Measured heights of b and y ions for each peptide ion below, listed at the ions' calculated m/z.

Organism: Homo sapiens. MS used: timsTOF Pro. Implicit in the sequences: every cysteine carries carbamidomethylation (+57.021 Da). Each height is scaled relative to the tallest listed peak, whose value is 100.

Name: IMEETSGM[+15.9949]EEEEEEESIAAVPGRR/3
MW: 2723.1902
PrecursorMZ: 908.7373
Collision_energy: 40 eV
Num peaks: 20
245.132 41 b2
363.722 50 y7^2
374.174 32 b3
388.242 41 y3
463.780 66 y9^2
485.294 45 y4
503.217 30 b4
604.265 60 b5
655.400 30 y6
691.297 15 b6
726.437 28 y7
850.908 46 y15^2
895.354 19 b8
915.429 100 y16^2
1017.458 56 y18^2
1060.974 54 y19^2
1111.498 71 y20^2
1176.019 58 y21^2
1240.540 40 y22^2
1306.060 59 y23^2

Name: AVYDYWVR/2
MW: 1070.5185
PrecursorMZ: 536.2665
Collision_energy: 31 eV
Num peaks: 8
274.187 58 y2
334.176 45 b3
449.203 8 b4
460.267 35 y3
623.330 100 y4
738.357 56 y5
901.420 83 y6
1000.489 20 y7

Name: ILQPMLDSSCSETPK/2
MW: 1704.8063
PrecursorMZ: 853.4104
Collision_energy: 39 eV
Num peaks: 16
227.175 100 b2
244.166 80 y2
345.213 88 y3
355.234 57 b3
452.287 39 b4
561.288 72 y5
583.327 73 b5
696.411 66 b6
721.319 70 y6
808.351 57 y7
895.383 53 y8
898.470 78 b8
1010.410 80 y9
1123.494 59 y10
1254.534 51 y11
1351.587 82 y12

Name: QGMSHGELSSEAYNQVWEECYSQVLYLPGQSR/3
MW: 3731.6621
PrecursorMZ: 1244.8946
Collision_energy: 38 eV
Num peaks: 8
544.284 100 y5
657.368 75 y6
689.291 51 b13^2
820.431 82 y7
933.515 59 y8
1007.970 71 y16^2
1032.584 64 y9
1538.658 58 b26^2

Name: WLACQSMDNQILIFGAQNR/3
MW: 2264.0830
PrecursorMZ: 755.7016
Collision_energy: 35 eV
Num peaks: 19
300.171 27 b2
346.677 38 y6^2
371.208 23 b3
403.219 31 y7^2
417.220 29 y3
488.258 53 y4
516.303 24 y9^2
531.238 31 b4
545.279 62 y5
659.297 19 b5
692.347 97 y6
746.329 24 b6
805.432 100 y7
877.370 23 b7
918.516 37 y8
992.396 13 b8
1031.600 22 y9
1234.498 26 b10
1460.666 24 b12